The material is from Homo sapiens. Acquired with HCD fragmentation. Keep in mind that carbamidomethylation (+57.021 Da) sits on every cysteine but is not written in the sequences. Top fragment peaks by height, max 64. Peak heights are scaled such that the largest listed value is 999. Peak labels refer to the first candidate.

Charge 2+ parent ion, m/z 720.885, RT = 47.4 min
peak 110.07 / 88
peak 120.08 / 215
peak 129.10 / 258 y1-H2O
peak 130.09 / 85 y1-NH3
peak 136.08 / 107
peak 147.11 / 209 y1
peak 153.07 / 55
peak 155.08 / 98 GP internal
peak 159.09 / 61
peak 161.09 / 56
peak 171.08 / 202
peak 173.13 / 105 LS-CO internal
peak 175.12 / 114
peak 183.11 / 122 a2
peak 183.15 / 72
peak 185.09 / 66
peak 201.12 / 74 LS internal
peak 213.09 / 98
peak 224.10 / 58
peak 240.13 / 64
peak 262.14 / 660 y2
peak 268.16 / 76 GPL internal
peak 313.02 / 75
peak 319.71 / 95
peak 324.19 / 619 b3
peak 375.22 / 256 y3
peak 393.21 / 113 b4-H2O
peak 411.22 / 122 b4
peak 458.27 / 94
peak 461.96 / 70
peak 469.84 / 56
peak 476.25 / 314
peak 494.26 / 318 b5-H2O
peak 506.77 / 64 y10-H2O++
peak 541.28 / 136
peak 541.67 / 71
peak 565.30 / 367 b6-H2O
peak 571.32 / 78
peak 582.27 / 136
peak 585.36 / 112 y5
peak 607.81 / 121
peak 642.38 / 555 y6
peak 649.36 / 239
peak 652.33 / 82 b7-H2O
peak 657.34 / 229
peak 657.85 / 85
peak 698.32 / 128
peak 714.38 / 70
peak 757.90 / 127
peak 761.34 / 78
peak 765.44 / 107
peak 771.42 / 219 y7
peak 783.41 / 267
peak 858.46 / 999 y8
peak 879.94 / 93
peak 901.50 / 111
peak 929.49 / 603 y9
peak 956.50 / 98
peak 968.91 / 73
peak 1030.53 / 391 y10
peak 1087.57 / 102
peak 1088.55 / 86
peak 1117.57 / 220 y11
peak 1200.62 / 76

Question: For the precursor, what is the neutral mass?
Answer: 1439.755 Da [(m/z − 1.00728) × 2].

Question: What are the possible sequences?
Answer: [Gln->pyro-Glu]-QVLSTASEGPLIDK (prob. 0.99)

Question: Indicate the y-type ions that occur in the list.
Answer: y1, y2, y3, y5, y6, y7, y8, y9, y10 and y11.

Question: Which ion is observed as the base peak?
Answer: What appears at m/z 858.46 is y8, namely the last 8 residues (SEGPLIDK), charge 1+.

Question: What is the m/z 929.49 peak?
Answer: m/z 929.49 is identified as y9, representing the last 9 residues (ASEGPLIDK), charge 1+.